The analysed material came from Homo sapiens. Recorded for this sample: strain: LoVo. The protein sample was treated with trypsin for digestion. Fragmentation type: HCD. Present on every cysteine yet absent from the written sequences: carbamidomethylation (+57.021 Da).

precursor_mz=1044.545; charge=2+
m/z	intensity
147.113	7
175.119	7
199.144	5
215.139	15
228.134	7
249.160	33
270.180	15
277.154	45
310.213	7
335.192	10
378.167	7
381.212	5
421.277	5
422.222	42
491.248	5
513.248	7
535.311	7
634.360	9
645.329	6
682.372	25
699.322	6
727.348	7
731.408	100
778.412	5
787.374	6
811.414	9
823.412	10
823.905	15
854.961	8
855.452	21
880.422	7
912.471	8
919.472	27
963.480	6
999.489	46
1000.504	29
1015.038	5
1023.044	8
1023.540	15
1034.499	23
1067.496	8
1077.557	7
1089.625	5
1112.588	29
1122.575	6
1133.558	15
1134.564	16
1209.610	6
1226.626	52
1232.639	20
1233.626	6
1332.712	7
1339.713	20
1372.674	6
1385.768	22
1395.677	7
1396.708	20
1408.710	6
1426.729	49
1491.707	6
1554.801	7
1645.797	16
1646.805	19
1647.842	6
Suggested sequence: LYVDK[Carbamyl]SLNLSTEFISSTK [0.98]
Modified residues: carbamylation on K5
Theoretical neutral mass: 2087.0787 Da
Species: Homo sapiens
Precursor neutral mass: 2087.075 Da
Residues whose order the peaks leave open: L1-Y2, V3-D4, S16-T17
Assignments:
  147.113 y1
  335.192 y3
  422.222 y4
  535.311 y5
  682.372 y6
  811.414 y7
  912.471 y8
  999.489 y9
  1112.588 y10
  1226.626 y11
  1339.713 y12
  1426.729 y13
  277.154 b2
  491.248 b4
  1209.610 y11-NH3
  1408.710 y13-H2O
  645.329 b5-NH3
  249.160 a2
  228.134 LN internal
  378.167 YVD internal